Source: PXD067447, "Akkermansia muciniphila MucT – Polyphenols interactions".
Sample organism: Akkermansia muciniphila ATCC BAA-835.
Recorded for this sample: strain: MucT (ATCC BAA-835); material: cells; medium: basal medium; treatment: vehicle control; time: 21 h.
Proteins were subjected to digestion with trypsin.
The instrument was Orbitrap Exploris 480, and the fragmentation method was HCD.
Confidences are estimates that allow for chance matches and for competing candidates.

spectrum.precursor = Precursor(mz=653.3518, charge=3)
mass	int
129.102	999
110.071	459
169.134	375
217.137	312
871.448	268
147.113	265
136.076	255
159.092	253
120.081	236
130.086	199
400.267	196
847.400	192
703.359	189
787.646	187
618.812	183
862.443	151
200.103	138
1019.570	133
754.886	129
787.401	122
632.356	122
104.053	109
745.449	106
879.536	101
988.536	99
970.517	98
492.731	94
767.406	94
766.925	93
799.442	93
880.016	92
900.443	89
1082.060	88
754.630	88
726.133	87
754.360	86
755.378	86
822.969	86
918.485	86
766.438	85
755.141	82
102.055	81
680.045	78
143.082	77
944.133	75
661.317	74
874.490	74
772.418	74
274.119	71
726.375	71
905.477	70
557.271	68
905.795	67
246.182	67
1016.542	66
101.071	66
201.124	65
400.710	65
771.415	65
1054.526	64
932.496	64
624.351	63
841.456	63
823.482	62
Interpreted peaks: 129.102 is y1-H2O; 871.448 is b9; 147.113 is y1; 130.086 is y1-NH3; 703.359 is b7; 104.053 is imm(M); 745.449 is y7; 988.536 is y9; 970.517 is b10; 102.055 is imm(E); 874.490 is y8; 400.710 is b8^2
Suggested sequence: TGSRVMAPAVNELADIVSK, very likely, 90%
Mods: none
Chemical formula: C83H144N24O28S
Calculated mass: 1957.0303 Da
Error: +1.7 ppm
Share of listed intensity explained: 29%
Bonds covered: 7 of 18
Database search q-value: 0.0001
Source protein: Hyalurononglucosaminidase (Amuc_0052, B2ULA9)
Residues: 558-576
Protein's organism: Akkermansia muciniphila
Precursor neutral mass: 1957.034 Da